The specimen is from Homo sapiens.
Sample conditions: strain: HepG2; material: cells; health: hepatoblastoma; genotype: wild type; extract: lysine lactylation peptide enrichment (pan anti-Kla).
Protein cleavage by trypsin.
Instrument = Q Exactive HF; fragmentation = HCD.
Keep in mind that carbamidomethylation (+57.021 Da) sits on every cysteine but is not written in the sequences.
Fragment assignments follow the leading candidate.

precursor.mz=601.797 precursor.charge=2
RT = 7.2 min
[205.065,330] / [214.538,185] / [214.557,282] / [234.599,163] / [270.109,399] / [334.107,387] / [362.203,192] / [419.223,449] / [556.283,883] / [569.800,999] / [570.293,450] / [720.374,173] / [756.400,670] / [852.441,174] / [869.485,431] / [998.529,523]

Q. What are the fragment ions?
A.
205.065	b2
270.109	b3-CH4SO
334.107	b3
362.203	y3
419.223	y4
556.283	y5
569.800	prec-CH4SO 2+
756.400	y6
869.485	y7
998.529	y8

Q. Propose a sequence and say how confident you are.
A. GM[+15.9949]ELK[+72.0211]HGSQK 90%

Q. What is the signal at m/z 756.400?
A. The signal at m/z 756.400 is annotated y6: the last 6 residues (KHGSQK), charge 1+.